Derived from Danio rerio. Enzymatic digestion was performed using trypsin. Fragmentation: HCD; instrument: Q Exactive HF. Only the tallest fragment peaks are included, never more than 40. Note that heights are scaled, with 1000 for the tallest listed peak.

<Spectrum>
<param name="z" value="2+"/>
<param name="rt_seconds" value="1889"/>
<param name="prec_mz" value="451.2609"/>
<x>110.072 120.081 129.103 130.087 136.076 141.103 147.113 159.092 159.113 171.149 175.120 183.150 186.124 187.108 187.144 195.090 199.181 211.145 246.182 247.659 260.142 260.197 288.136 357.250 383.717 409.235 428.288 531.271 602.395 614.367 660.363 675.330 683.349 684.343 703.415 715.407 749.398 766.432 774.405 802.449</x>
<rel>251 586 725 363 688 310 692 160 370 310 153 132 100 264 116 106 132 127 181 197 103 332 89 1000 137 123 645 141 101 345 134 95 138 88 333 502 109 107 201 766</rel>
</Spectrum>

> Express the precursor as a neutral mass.
Mass (neutral) 900.507 Da, computed as (m/z − 1.00728) × 2.

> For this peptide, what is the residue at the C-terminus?
Lysine, written K.

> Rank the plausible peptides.
1) VSTWAPLK, 99%

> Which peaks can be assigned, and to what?
129.103 y1-H2O; 130.087 y1-NH3; 147.113 y1; 159.092 W immonium; 159.113 a2; 183.150 internal-PL-CO; 187.108 b2; 211.145 internal-PL; 260.142 internal-TW-CO; 260.197 y2; 288.136 internal-TW; 357.250 y3; 428.288 y4; 614.367 y5; 802.449 y7